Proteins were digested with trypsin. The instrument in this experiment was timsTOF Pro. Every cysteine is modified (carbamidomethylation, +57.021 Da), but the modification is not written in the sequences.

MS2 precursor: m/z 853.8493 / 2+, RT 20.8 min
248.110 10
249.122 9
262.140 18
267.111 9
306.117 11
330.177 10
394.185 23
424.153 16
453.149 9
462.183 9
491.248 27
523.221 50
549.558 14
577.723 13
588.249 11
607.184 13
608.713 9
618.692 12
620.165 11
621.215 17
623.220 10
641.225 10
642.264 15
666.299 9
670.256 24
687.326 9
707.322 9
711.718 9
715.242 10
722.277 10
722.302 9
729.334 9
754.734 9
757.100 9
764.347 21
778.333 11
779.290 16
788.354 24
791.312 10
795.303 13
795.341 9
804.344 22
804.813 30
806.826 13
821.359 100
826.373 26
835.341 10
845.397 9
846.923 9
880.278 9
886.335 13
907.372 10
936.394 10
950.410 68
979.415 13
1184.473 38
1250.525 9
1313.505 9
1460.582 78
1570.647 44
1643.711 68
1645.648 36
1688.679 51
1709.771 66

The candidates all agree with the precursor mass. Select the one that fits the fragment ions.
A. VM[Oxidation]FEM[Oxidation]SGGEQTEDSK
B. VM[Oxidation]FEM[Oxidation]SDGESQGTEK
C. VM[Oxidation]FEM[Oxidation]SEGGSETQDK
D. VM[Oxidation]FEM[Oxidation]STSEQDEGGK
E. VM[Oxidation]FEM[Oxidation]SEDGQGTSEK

Choose C, VM[Oxidation]FEM[Oxidation]SEGGSETQDK. Matches among the b and y ions: 8 for A, 7 for B, 13 for C, 7 for D and 9 for E.

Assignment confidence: almost certain
What each peak is:
* 262.140 = y2
* 491.248 = y4
* 707.322 = y6
* 764.347 = y7
* 821.359 = y8
* 950.410 = y9
* 1184.473 = y11
* 1313.505 = y12
* 1460.582 = y13
* 394.185 = b3
* 523.221 = b4
* 670.256 = b5
* 886.335 = b7
* 804.344 = y8-NH3
* 722.277 = y13-NH3^2
* 795.303 = y14-H2O^2
* 642.264 = a5
* 424.153 = internal M[Oxidation]FE